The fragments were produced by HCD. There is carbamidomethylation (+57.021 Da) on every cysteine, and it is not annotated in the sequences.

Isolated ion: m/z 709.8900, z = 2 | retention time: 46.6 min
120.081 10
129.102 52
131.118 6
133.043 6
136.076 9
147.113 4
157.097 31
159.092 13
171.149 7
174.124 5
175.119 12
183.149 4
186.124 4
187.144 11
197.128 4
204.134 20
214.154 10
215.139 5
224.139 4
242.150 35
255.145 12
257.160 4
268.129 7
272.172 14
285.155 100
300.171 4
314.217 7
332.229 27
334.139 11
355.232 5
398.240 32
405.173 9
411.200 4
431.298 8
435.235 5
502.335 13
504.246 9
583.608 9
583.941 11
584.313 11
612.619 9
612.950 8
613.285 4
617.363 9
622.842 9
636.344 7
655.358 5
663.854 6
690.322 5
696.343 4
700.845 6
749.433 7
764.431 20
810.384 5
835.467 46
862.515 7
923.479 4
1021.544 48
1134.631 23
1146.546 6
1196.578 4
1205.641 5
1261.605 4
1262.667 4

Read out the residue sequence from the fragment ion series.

Charge 2+ and m/z 709.8900 put the neutral mass of the precursor at 1417.765 Da.

y fragments, read from the C-terminus, starting with one water and one proton (19.018):
y1 147.113: +128.095 = K
y2 204.134: +57.021 = G
y3 332.229: +128.095 = K
y4 431.298: +99.069 = V
y5 502.335: +71.037 = A
y6 617.363: +115.028 = D
y7 764.431: +147.068 = F
y8 835.467: +71.036 = A
y9 1021.544: +186.077 = W
y10 1134.631: +113.087 = L/I
From the last y ion to the intact peptide (MH+): 284.14 = a gap that could be F + H, or Q + R

b series from the N-terminal end, starting value H+ (1.007):
b? 157.097: +156.090 = a gap that could be R, or G + V
b? 285.155: +128.058 = Q
b? 398.240: +113.085 = L/I
b? 584.313: +186.073 = W
b? 655.358: +71.045 = A

Sequence with mass gaps: (156.090 Da)QLWAFDAVKGK. L is written for L/I.

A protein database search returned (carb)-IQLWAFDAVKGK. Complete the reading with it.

(carb)-I accounts for the 156.090 gap (calc. 156.090).
Total: 1417.772 Da calculated, 1417.765 Da from the precursor.

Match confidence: 0.99
Marked peaks: [(147.113, "y1 +K"), (204.134, "y2 +G"), (332.229, "y3 +K"), (431.298, "y4 +V"), (502.335, "y5 +A"), (617.363, "y6 +D"), (764.431, "y7 +F"), (835.467, "y8 +A"), (1021.544, "y9 +W"), (1134.631, "y10 +L"), (157.097, "b1 +(carb)-I"), (285.155, "b2 +Q"), (398.240, "b3 +L"), (584.313, "b4 +W"), (655.358, "b5 +A"), (186.124, "y2-H2O"), (314.217, "y3-H2O"), (622.842, "y11-H2O^2+"), (268.129, "b2-NH3"), (129.102, "a1"), (257.160, "a2"), (214.154, "internal-QL-CO"), (242.150, "internal-QL"), (300.171, "internal-LW"), (334.139, "internal-AFD"), (405.173, "internal-AFDA"), (120.081, "Imm-F"), (159.092, "Imm-W")]